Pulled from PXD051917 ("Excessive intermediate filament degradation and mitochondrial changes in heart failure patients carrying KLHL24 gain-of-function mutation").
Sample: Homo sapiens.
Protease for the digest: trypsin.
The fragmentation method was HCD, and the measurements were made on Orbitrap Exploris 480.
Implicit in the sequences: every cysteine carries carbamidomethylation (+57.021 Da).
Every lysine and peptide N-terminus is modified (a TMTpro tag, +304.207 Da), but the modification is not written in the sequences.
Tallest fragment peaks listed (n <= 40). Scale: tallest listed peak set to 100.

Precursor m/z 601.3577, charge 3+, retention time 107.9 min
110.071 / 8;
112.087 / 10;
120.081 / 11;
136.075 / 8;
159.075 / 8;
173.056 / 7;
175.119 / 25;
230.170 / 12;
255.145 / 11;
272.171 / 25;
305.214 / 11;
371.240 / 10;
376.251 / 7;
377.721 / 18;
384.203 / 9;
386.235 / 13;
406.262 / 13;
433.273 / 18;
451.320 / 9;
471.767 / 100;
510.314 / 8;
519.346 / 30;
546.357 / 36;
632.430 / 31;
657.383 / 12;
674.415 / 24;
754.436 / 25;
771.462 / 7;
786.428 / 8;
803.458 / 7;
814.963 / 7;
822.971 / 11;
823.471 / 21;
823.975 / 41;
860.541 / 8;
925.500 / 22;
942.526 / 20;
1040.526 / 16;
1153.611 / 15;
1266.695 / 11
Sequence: TLLLDGNPFRVPR (firm)
Modifications: only the fixed ones | Calculated monoisotopic mass: 1801.0535 Da | Mass error: -1.2 ppm | Bond coverage: 9 of 12 | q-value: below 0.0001 | Protein: Leucine-rich repeat-containing protein 40 (LRRC40, Q9H9A6) | Residues: 569-581 | Stretches of unproven order: L4-D5, G6-N7, F9-R10
Fragment assignments: 112.087 (R-NH3 immonium), 120.081 (F immonium), 173.056 (internal DG), 175.119 (y1), 255.145 (y2-NH3), 272.171 (y2), 305.214 (whole tag), 371.240 (y3), 377.721 (y6-NH3^2), 386.235 (y6^2), 406.262 (b1), 471.767 (y8^2), 510.314 (y4-NH3), 519.346 (b2), 632.430 (b3), 657.383 (y5-NH3), 674.415 (y5), 754.436 (y6-NH3), 771.462 (y6), 860.541 (b5), 925.500 (y8-NH3), 942.526 (y8), 1040.526 (y9-NH3), 1153.611 (y10-NH3), 1266.695 (y11-NH3)